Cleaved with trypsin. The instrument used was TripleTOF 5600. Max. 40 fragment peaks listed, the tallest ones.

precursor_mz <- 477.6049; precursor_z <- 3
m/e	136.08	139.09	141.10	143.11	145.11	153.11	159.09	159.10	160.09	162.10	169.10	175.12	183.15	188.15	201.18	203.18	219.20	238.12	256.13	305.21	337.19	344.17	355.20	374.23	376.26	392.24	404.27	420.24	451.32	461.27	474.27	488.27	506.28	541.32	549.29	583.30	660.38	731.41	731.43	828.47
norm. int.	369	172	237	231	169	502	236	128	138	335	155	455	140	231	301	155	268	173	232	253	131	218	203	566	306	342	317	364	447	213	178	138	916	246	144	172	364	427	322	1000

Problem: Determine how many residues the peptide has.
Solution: It contains 10 residues.

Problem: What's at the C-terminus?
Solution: Arginine [R].

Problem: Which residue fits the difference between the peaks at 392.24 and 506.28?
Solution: Observed difference: 114.04. Matching residue: asparagine (N). Residue mass: 114.04.

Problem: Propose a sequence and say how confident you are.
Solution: [iTRAQ8plex]-SNPPASVLWR (confidence 0.99)

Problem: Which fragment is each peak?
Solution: 159.09: Imm-W; 175.12: y1; 344.17: y2-NH3; 392.24: b1; 474.27: y3; 488.27: b2-H2O; 506.28: b2; 660.38: y5; 731.41: y6; 828.47: y7